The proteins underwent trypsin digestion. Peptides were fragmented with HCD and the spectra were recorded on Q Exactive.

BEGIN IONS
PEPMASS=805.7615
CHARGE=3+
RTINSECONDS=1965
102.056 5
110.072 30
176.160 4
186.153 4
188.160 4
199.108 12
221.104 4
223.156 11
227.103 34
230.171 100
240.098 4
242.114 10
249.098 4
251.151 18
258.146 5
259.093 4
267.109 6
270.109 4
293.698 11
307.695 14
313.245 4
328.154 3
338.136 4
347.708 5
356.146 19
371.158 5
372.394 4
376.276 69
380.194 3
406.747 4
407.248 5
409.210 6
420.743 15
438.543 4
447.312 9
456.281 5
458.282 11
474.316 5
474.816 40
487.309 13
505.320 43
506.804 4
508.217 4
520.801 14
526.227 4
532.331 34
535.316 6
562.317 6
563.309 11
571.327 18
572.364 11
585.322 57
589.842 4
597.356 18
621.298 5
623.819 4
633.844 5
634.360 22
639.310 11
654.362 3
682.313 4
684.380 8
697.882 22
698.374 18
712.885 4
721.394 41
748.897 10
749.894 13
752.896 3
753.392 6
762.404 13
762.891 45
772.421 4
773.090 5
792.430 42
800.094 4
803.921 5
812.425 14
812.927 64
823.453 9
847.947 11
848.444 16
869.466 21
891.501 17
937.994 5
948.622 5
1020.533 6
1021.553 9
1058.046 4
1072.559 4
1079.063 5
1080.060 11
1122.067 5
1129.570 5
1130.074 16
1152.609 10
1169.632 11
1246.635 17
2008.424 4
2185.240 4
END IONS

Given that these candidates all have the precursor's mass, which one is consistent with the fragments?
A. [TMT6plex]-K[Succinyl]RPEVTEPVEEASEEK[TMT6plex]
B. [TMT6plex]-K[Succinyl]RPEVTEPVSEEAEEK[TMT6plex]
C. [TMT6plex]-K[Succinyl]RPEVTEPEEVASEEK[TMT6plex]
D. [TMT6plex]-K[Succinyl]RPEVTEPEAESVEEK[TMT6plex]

It's C: [TMT6plex]-K[Succinyl]RPEVTEPEEVASEEK[TMT6plex].

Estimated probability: 0.90
Annotated peaks: E immonium = 102.056 | internal PE-CO = 199.108 | internal PE = 227.103 | tag ion = 230.171 | internal VAS = 258.146 | internal EE = 259.093 | b2(2+) = 307.695 | internal EPE-H2O = 338.136 | b3-NH3(2+) = 347.708 | internal EPE = 356.146 | y1 = 376.276 | b4(2+) = 420.743 | b1 = 458.282 | y2-H2O = 487.309 | y2 = 505.320 | b6(2+) = 520.801 | b7(2+) = 585.322 | b2-NH3 = 597.356 | y9(2+) = 623.819 | b8(2+) = 633.844 | y3 = 634.360 | b9(2+) = 698.374 | y4 = 721.394 | b10(2+) = 762.891 | y5 = 792.430 | prec-NH3(3+) = 800.094 | b11-NH3(2+) = 803.921 | b11(2+) = 812.425 | b4-NH3 = 823.453 | b12(2+) = 847.947 | b12(2+)+i = 848.444 | y6 = 891.501 | y7 = 1020.533 | b7-NH3 = 1152.609 | b7 = 1169.632 | y9 = 1246.635